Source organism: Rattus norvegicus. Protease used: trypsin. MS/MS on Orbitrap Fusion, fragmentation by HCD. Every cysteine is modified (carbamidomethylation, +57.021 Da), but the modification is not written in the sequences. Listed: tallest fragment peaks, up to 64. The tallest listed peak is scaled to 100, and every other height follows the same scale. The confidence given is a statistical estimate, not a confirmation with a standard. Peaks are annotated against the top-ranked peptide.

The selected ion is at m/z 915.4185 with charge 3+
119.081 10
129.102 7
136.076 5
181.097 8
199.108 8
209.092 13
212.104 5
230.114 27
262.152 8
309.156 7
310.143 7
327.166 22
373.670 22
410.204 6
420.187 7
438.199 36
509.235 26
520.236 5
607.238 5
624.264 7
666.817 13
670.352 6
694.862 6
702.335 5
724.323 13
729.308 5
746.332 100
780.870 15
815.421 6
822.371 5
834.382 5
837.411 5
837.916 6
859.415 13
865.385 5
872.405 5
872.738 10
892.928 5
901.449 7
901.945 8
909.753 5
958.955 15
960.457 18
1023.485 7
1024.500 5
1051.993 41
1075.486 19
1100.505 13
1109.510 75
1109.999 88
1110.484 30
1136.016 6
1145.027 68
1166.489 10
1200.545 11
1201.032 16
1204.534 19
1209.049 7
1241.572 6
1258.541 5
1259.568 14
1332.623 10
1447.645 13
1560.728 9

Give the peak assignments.
262.152 = y2, 520.236 = y4, 746.332 = y6, 373.670 = y6(2+), 859.415 = y7, 960.457 = y8, 1075.486 = y9, 1204.534 = y10, 1332.623 = y11, 666.817 = y11(2+), 1447.645 = y12, 724.323 = y12(2+), 1560.728 = y13, 780.870 = y13(2+), 837.411 = y14(2+), 901.449 = y15(2+), 958.955 = y16(2+), 1023.485 = y17(2+), 1051.993 = y18(2+), 1109.510 = y19(2+), 1145.027 = y20(2+), 1209.049 = y21(2+), 1259.568 = y22(2+), 872.405 = y23(3+), 729.308 = y6-17, 892.928 = y15-17(2+), 1100.505 = y19-18(2+), 1136.016 = y20-18(2+), 1200.545 = y21-17(2+), 209.092 = b2-18, 310.143 = b3-18, 438.199 = b4-18, 509.235 = b5-18, 624.264 = b6-18, 1166.489 = b11-18, 199.108 = a2, 909.753 = parent-17(3+), 212.104 = internal TQ-18, 230.114 = internal TQ, 309.156 = internal PTQ-18, 327.166 = internal PTQ, 837.916 = y14(2+) 13C, 872.738 = y23(3+) 13C, 901.945 = y15(2+) 13C

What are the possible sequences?
EPTQADGEDQILDKEDTLPEEESR (firm)